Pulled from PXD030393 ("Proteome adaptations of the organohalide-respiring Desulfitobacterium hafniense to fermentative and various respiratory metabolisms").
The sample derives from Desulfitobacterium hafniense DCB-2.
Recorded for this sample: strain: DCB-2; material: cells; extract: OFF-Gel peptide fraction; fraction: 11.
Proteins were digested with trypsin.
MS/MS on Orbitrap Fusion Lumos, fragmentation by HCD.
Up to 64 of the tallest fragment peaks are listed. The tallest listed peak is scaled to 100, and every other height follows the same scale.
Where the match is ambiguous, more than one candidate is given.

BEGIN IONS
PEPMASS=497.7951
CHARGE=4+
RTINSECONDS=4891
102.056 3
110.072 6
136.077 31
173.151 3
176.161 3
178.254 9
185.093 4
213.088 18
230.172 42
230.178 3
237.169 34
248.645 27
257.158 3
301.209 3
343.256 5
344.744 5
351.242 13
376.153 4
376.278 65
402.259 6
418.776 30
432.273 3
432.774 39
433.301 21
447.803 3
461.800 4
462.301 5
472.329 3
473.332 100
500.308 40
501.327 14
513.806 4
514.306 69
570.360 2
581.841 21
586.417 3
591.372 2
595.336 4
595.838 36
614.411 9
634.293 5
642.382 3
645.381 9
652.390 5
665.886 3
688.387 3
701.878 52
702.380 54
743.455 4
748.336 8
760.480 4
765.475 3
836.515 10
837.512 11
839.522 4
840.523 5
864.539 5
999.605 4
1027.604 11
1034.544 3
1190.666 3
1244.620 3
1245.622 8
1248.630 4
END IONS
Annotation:
376.278 y1
473.332 y2
237.169 y2++
586.417 y3
351.242 b2++
864.539 b3
432.774 b3++
1027.604 b4
514.306 b4++
1190.666 b5
595.838 b5++
701.878 b7++
999.605 a4
185.093 internal-PD-CO
213.088 internal-PD
376.153 internal-YPD
136.077 immonium Y
230.172 cleaved tag
702.380 b7++ 13C
Peptide: [+229.1629]-K[+229.1629]NYYYPDLPK[+229.1629]
ID confidence: firm, 99%
Mods: a TMT 6/10/11-plex tag on the N-terminus, a TMT 6/10/11-plex tag on K1 and a TMT 6/10/11-plex tag on K10
Molecular formula: C87[13C]12H149N16[15N]3O23
Monoisotopic mass: 1987.1387 Da
Precursor mass error: +6.3 ppm
Share of listed intensity explained: 64%
Backbone bonds with an ion: 7 of 9
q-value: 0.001
From protein: Aspartyl/glutamyl-tRNA(Asn/Gln) amidotransferase subunit B (gatB, B8FXM2)
Organism: Desulfitobacterium hafniense
Measured neutral mass: 1987.151 Da